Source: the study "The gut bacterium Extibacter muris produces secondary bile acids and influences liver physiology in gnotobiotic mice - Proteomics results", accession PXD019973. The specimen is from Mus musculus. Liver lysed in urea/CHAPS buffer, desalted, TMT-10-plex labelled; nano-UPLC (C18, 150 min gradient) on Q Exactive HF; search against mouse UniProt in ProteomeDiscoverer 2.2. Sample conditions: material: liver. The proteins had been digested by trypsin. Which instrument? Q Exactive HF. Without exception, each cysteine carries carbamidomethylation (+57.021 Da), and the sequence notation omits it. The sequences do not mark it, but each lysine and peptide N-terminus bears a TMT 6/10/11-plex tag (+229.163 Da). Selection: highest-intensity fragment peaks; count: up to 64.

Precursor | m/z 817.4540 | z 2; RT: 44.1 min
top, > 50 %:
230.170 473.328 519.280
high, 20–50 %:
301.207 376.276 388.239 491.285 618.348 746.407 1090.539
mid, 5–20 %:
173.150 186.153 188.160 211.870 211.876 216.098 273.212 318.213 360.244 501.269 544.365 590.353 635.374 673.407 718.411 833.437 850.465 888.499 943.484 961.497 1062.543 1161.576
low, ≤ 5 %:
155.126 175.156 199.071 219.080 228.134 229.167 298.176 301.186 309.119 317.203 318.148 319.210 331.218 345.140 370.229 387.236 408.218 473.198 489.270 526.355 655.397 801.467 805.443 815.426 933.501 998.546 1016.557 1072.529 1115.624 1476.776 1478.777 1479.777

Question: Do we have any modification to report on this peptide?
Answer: Modifications to report: none.

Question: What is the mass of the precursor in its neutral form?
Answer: The neutral mass is 1632.893 Da, from (m/z − 1.00728) × 2.

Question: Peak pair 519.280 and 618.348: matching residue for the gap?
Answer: They sit 99.068 apart, and that matches valine (V) (residue mass 99.068).

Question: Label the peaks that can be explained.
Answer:
376.276,y1 +K
473.328,y2 +P
544.365,y3 +A
673.407,y4 +E
801.467,y5 +Q
888.499,y6 +S
1016.557,y7 +Q
1115.624,y8 +V
301.207,b1 +A
388.239,b2 +S
519.280,b3 +M
618.348,b4 +V
746.407,b5 +Q
833.437,b6 +S
961.497,b7 +Q
1090.539,b8 +E
1161.576,b9 +A
526.355,y3-H2O
655.397,y4-H2O
998.546,y7-H2O
370.229,b2-H2O
501.269,b3-H2O
815.426,b6-H2O
943.484,b7-H2O
1072.529,b8-H2O
273.212,a1
360.244,a2
491.285,a3
590.353,a4
718.411,a5
805.443,a6
933.501,a7
1062.543,a8
216.098,int. QS
219.080,int. SM
228.134,int. VQ
318.148,int. SMV
345.140,int. SQE
473.198,int. QSQE
230.170,cleaved tag

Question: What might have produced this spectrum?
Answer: ASMVQSQEAPK (almost certain)

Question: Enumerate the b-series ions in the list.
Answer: b1, b2, b3, b4, b5, b6, b7, b8 and b9.